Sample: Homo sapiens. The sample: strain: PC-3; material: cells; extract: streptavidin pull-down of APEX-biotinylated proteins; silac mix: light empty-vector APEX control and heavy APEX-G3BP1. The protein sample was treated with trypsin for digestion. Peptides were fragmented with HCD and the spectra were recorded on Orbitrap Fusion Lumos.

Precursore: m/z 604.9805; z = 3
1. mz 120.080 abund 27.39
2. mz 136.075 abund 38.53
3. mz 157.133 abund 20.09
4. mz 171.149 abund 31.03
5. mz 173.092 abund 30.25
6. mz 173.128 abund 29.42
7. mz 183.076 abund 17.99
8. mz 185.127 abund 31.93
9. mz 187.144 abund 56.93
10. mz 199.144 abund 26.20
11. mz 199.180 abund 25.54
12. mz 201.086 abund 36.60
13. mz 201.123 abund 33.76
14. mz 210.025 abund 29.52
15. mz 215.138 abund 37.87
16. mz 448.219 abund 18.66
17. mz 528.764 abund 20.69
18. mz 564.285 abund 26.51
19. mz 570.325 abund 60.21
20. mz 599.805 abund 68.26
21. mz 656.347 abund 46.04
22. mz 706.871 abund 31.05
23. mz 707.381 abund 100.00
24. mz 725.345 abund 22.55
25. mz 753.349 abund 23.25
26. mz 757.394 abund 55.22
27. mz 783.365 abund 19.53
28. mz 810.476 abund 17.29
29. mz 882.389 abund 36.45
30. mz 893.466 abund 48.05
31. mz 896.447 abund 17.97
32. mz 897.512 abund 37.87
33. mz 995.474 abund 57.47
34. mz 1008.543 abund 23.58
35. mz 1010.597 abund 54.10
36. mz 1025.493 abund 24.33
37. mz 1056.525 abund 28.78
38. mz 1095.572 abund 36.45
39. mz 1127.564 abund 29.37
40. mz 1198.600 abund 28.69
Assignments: 185.127: y1 +R[Label:13C(6)15N(4)], 570.325: y5, 707.381: y6 +H, 893.466: y7 +W, 1056.525: y8 +Y, 528.764: y8++, 1127.564: y9 +A, 564.285: y9++, 1198.600: y10 +A, 599.805: y10++, 656.347: y11++ +I, 706.871: y12++ +T, 201.086: b2 +EA, 183.076: b2-H2O, 173.092: a2, 173.128: int. VT-CO, 187.144: int. TI-CO, 201.123: int. VT, 215.138: int. TI, 136.075: Y immonium
Peptide: EAVTTIAAYWHGTQVR[Label:13C(6)15N(4)]
Probability: 0.99
Mass error: +0.1 ppm
From protein: Isoform 2 of Unconventional myosin-Ib (MYO1B, O43795-2)
Residues: 781-796
Observed mass: 1811.920 Da